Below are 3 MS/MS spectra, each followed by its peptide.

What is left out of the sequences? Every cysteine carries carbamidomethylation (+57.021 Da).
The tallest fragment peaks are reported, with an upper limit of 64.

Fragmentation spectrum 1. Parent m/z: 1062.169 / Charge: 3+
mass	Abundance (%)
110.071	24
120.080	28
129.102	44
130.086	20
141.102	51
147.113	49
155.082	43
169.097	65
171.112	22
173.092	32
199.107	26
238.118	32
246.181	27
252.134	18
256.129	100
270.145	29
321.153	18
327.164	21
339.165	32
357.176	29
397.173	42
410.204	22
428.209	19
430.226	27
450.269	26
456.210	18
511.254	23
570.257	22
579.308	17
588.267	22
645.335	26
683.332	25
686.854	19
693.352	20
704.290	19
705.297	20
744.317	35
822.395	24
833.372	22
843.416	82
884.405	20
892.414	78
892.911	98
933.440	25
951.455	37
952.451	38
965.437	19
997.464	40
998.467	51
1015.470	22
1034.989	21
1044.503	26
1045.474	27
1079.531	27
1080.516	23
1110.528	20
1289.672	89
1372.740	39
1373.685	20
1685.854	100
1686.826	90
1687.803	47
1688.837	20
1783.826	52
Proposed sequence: ATTPASTANSDVATIPTDT[Phospho]PLKEENEGFVK
Reliability: high, 85%
Chemical formula: C133H215N34O54P | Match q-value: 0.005 | Source protein: C-Jun-amino-terminal kinase-interacting protein 4 (SPAG9, O60271) | Location: 274-303 | Organism: Homo sapiens | Observed mass: 3183.485 Da
Fragment matches:
  120.080 imm(F)
  129.102 y1-H2O
  130.086 y1-NH3
  141.102 int. PA-CO
  147.113 y1
  155.082 b2-H2O
  169.097 int. PA
  171.112 int. VA
  173.092 b2
  199.107 int. TP
  246.181 y2
  252.134 int. TPA-H2O
  256.129 b3-H2O
  270.145 int. TPA
  357.176 int. TPAS
  450.269 y4
  511.254 b6-H2O
  579.308 y5
  645.335 y11²⁺
  683.332 b8-H2O
  686.854 y12-H3PO4²⁺
  693.352 y6
  822.395 y7
  843.416 y15-H3PO4²⁺
  884.405 b10-H2O
  892.414 y15²⁺
  892.911 y15²⁺+i
  933.440 y8-H2O
  951.455 y8
  952.451 y8+i
  1034.989 y18²⁺
  1079.531 y9
  1289.672 y11
  1685.854 y15-H3PO4
  1783.826 y15

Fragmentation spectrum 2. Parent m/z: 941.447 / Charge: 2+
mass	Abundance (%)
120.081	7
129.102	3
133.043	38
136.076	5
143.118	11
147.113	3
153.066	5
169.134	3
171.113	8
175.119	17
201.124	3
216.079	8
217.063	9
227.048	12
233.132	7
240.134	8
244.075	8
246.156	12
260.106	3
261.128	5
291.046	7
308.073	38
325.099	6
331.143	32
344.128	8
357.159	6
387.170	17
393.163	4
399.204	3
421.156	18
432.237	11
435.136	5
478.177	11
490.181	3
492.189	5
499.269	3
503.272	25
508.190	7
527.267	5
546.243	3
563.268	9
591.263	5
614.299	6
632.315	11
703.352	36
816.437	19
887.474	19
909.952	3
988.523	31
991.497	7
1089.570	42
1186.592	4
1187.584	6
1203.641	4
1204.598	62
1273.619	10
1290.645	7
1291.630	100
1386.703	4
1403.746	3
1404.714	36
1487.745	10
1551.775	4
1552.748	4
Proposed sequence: AVCM[Oxidation]LSN[Deamidated]TTAIAEAWAR
Reliability: very high, 99%
Chemical formula: C79H128N22O27S2 | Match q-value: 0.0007 | Observed mass: 1880.879 Da
Fragment matches:
  133.043 imm(C(cam))
  143.118 a2
  171.113 b2
  175.119 y1
  201.124 int. LS
  233.132 int. M[Oxidation]L-CO
  246.156 y2
  260.106 int. VC
  261.128 int. M[Oxidation]L
  308.073 int. CM[Oxidation]
  331.143 b3
  387.170 int. EAW
  421.156 int. CM[Oxidation]L
  432.237 y3
  478.177 b4
  503.272 y4
  508.190 int. CM[Oxidation]LS
  527.267 b5-CH4SO
  563.268 a5
  591.263 b5
  614.299 y5-H2O
  632.315 y5
  703.352 y6
  816.437 y7
  887.474 y8
  988.523 y9
  1089.570 y10
  1186.592 y11-H2O
  1204.598 y11
  1273.619 y12-H2O
  1291.630 y12
  1386.703 y13-H2O
  1404.714 y13
  1487.745 y14-CH4SO

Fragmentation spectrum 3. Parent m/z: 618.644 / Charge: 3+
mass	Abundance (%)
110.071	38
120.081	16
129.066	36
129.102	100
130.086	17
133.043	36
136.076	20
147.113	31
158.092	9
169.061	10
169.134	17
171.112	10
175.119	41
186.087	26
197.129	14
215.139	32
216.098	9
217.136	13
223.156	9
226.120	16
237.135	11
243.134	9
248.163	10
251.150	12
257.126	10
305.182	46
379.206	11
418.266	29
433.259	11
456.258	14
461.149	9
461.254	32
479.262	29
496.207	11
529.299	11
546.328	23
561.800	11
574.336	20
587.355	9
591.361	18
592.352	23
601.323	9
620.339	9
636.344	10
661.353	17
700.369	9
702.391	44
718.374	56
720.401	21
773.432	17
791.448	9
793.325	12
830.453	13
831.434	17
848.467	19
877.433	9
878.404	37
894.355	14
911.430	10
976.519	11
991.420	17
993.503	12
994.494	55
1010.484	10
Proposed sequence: EIVHIQAGQCGN[Deamidated]QIGTK
Reliability: very high, 98%
Chemical formula: C77H128N24O27S | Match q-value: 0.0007 | Source protein: Tubulin beta-6 chain (TUBB6, Q9BUF5) | Location: 3-19 | Organism: Homo sapiens | Observed mass: 1852.910 Da
Fragment matches:
  110.071 imm(H)
  129.066 int. AG
  129.102 y1-H2O
  130.086 y1-NH3
  133.043 imm(C(cam))
  147.113 y1
  158.092 int. GQ-CO
  171.112 int. IG
  186.087 int. GQ
  215.139 a2
  223.156 int. HI-CO
  237.135 int. VH
  243.134 b2
  248.163 y2
  251.150 int. HI
  257.126 int. QAG
  305.182 y3
  379.206 int. HIQ
  418.266 y4
  461.149 int. QCGN[Deamidated]
  461.254 b4-H2O
  479.262 b4
  529.299 y5-NH3
  546.328 y5
  574.336 b5-H2O
  592.352 b5
  661.353 y6
  700.369 y7-H2O
  702.391 b6-H2O
  718.374 y7
  720.401 b6
  773.432 b7-H2O
  791.448 b7
  830.453 b8-H2O
  831.434 b8-NH3
  848.467 b8
  878.404 y8
  976.519 b9

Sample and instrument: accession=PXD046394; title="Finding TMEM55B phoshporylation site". Sample origin: Homo sapiens. Experimental condition: strain: U2OS; material: cells; genotype: TMEM55B wild type-GFP expression (adenovirus); extract: GFP pull-down, gel band, chymotrypsin digest. MS instrument: Orbitrap Fusion Lumos | fragmentation: HCD.